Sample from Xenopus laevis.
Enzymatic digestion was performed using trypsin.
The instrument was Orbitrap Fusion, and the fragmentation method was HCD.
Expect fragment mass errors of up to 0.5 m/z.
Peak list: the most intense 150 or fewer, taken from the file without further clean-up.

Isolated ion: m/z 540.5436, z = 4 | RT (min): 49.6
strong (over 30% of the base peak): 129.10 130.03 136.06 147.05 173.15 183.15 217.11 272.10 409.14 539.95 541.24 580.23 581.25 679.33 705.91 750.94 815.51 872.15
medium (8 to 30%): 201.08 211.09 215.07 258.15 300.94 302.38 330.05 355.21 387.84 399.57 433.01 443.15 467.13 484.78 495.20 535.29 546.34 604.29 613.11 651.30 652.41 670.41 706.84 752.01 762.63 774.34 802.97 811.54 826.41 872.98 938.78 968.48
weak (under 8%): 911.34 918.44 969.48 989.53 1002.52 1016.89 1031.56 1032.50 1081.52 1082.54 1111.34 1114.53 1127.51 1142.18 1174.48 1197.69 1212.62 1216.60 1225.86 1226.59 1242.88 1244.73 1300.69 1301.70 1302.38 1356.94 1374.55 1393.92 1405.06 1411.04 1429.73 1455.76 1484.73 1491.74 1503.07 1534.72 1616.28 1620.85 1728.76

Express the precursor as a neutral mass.
It comes to 2158.145 Da, via (m/z − 1.00728) × 4.

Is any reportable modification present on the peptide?
The answer is no.

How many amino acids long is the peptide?
19 residues.

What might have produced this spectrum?
SLSELESLRLPQDSSEKIK (prob. 0.99)

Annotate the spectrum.
y1-H2O = 129.10, y1 = 147.05, a2 = 173.15, b2-H2O = 183.15, b2 = 201.08, y5 = 604.29, b11++ = 613.11, y11++ = 651.30, y13++ = 750.94, y14++ = 815.51, y15++ = 872.15, y9 = 1031.56, y9 M+1 = 1032.50, y10-NH3 = 1127.51, b11 = 1225.86, y11 = 1300.69, y11 M+1 = 1301.70

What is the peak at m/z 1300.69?
The ion y11 accounts for m/z 1300.69: the last 11 residues (RLPQDSSEKIK), charge 1+.

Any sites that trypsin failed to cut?
No cut occurred after R9 and K17, so the count is 2.